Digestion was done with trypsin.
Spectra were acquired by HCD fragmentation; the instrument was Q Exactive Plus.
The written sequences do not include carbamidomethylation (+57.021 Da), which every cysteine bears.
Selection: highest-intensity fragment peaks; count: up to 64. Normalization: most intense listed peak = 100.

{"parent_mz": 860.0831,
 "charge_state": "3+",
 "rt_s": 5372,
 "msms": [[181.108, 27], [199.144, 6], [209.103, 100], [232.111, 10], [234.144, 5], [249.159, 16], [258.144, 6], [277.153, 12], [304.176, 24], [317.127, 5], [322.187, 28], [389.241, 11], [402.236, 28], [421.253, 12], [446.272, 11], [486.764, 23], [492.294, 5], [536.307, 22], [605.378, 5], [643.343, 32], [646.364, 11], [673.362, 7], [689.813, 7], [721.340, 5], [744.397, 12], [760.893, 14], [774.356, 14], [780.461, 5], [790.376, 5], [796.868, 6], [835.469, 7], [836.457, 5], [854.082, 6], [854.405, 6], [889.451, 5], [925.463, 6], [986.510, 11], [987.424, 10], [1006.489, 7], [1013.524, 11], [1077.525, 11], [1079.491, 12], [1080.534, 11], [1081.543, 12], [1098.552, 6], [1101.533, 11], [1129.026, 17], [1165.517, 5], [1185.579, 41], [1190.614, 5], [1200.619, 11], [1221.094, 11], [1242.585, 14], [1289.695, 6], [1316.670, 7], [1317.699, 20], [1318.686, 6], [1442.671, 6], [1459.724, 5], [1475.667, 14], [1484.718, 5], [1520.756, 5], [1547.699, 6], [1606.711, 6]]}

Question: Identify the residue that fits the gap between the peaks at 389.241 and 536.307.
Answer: The difference is 147.066, which corresponds to phenylalanine (F), residue mass 147.068.

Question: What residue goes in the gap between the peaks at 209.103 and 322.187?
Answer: It works out to 113.084, which fits leucine or isoleucine (L/I) (residue mass 113.084).

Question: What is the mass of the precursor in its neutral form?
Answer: (m/z − 1.00728) × 3 = 2577.227 Da.

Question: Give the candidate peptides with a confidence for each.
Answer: HAIVAITEHMCDVDELAHFIEK (near certain, 99%)

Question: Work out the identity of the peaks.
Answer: a_2 at 181.108 | b_2 at 209.103 | y_2-H2O at 258.144 | b_3-H2O at 304.176 | b_3 at 322.187 | y_3 at 389.241 | b_4 at 421.253 | b_9^2 at 486.764 | b_5 at 492.294 | y_4 at 536.307 | b_6 at 605.378 | y_5 at 673.362 | b_12^2 at 689.813 | y_6 at 744.397 | b_14^2 at 796.868 | b_8 at 835.469 | precursor-H2O^3 at 854.082 | precursor-NH3^3 at 854.405 | y_16^2 at 987.424 | y_18^2 at 1079.491 | y_19^2 at 1129.026 | y_20^2 at 1185.579 | y_10 at 1200.619 | y_21^2 at 1221.094 | y_12 at 1475.667 | y_13 at 1606.711